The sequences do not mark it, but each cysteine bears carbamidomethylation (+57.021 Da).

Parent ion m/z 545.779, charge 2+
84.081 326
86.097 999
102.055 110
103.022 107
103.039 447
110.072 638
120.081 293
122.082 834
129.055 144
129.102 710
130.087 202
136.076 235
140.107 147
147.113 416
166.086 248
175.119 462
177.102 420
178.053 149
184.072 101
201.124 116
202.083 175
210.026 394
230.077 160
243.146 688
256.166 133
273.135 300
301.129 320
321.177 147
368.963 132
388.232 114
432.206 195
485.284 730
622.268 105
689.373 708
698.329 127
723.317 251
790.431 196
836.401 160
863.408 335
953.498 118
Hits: {"HYIQLDSSK": "99%"}
Elemental formula: C48H75N13O16; Matched intensity: 37%; Protein match: YAP1-binding protein 1 (YBP1, P38315); Organism: Saccharomyces cerevisiae; Measured neutral mass: 1089.543 Da; Order not shown by the fragments: I3-D6
Fragment assignments: 84.081: immonium K-NH3, 86.097: immonium L/I, 110.072: immonium H, 129.102: y1-H2O, 130.087: y1-NH3, 136.076: immonium Y, 147.113: y1, 273.135: a2, 301.129: b2, 321.177: y3, 790.431: y7, 953.498: y8

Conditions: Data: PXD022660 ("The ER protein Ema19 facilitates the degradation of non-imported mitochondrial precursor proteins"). The study covers Chlamydomonas reinhardtii and Saccharomyces cerevisiae. The digesting enzyme was trypsin. Spectrometer: Q Exactive HF. Multiply charged fragments may be listed at their singly charged m/z, since the data were charge-deconvoluted.